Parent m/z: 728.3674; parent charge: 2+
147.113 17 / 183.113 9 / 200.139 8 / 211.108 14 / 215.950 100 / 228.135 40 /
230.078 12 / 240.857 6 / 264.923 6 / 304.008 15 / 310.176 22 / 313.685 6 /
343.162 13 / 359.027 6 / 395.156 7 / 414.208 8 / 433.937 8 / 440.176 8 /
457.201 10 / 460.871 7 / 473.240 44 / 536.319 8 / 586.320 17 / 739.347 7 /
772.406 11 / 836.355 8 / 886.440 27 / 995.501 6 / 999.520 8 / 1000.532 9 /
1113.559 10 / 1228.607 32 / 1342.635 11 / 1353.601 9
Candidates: {"INDNLNWIYYK": "99%"}
Modifications: none
Elemental formula: C69H98N16O19
Calculated monoisotopic mass: 1454.7194 Da
Error: +0.6 ppm
Bonds covered: 10 of 10
From protein: Retinoschisin 1a (rs1a, Q6DH01)
Measured neutral mass: 1454.720 Da
Order not shown by the fragments: none
Interpreted peaks:
147.113: y1
200.139: a2
211.108: b2-NH3
228.135: b2
230.078: int. ND
310.176: y2
343.162: b3
440.176: b4-NH3
457.201: b4
473.240: y3
586.320: y4
772.406: y5
886.440: y6
999.520: y7
1000.532: y7 M+1
1113.559: y8
1228.607: y9
1342.635: y10

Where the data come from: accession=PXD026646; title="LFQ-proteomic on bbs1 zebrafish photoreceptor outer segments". Taxon: Danio rerio. Recorded for this sample: material: photoreceptor outer segments (retina); genotype: bbs1 knockout; time: adult, 5 months; extract: sucrose gradient enriched outer segments. Protein digestion was performed with trypsin. Fragment spectra were generated by HCD and measured on Q Exactive HF.